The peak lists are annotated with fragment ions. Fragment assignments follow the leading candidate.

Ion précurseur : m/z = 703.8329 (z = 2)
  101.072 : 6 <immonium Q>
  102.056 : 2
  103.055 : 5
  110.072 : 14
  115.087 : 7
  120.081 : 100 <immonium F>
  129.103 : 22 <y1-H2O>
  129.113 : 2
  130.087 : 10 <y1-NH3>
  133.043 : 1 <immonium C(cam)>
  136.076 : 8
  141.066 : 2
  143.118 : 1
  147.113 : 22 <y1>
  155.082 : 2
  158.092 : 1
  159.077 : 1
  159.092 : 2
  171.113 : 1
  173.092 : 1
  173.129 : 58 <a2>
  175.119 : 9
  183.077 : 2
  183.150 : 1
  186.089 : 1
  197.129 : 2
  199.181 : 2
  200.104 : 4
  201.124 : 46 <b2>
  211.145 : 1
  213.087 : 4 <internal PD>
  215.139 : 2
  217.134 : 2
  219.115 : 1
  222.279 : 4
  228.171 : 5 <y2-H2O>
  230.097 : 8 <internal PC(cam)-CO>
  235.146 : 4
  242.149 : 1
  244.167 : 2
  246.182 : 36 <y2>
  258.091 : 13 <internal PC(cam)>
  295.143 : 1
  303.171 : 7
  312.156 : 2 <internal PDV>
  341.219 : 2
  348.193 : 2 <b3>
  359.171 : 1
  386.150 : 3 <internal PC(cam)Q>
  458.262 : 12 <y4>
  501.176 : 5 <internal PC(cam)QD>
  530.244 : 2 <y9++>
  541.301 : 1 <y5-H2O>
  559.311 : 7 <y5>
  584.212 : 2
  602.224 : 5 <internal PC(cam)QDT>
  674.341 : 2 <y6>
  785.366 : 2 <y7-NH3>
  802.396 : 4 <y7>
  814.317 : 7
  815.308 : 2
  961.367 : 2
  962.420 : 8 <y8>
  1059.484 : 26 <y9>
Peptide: SLFPC(cam)QDTPDVK (confidence 99%)
Chemical formula: C61H95N15O21S | Precursor mass error: -2.5 ppm | Cleavages seen: 9 of 11 | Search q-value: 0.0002 | Protein's organism: Sordaria macrospora | Precursor neutral mass: 1405.651 Da | Order not shown by the fragments: S1-L2, P9-D10

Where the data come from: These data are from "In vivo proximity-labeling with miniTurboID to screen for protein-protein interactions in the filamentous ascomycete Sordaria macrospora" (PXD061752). Derived from Sordaria macrospora. Sample details: material: mycelium, biotin affinity-enriched proteins; medium: Biomalt maize medium. The digesting enzyme was trypsin. Measurements were performed with Q Exactive HF as the instrument. Multiply charged fragments may be listed at their singly charged m/z, since the data were charge-deconvoluted.